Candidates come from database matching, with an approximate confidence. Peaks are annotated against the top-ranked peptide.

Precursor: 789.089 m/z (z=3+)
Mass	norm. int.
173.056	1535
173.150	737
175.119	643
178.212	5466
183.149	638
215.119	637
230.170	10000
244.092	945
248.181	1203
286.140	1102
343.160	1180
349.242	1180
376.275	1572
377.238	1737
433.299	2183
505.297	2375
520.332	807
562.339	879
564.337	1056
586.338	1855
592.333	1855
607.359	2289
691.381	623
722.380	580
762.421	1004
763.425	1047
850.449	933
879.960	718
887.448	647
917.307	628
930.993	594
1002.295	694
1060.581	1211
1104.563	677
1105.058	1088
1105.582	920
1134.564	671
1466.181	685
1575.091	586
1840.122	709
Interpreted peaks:
intact tag	230.170
b2	505.297
y4	607.359
y2	433.299
b3	592.333
b1	377.238
y1	376.275
y8	1060.581
SPGT internal	343.160
a1	349.242
a3	564.337
y6	850.449
y3	520.332
b14²⁺	879.960
y16²⁺	930.993
y5	722.380
Sequence: [TMT6plex]-FQSPGTQSSRPIQDSSGK[TMT6plex]
Certainty: 99%
Theoretical neutral mass: 2364.2439 Da; Matched intensity: 54%; Bond coverage: 10 of 17; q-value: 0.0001; Protein match: Aldehyde dehydrogenase family 16 member A1 (Aldh16a1, Q571I9); Position in protein: 536-553; Precursor neutral mass: 2364.245 Da; Stretches of unproven order: P4-R10, P11-I12

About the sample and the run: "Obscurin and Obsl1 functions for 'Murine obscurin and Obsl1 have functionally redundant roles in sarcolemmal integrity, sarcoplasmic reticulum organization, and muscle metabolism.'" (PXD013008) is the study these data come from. This sample is of Mus musculus origin. Digestion protease: trypsin. Fragmentation: HCD; instrument: LTQ Orbitrap Elite.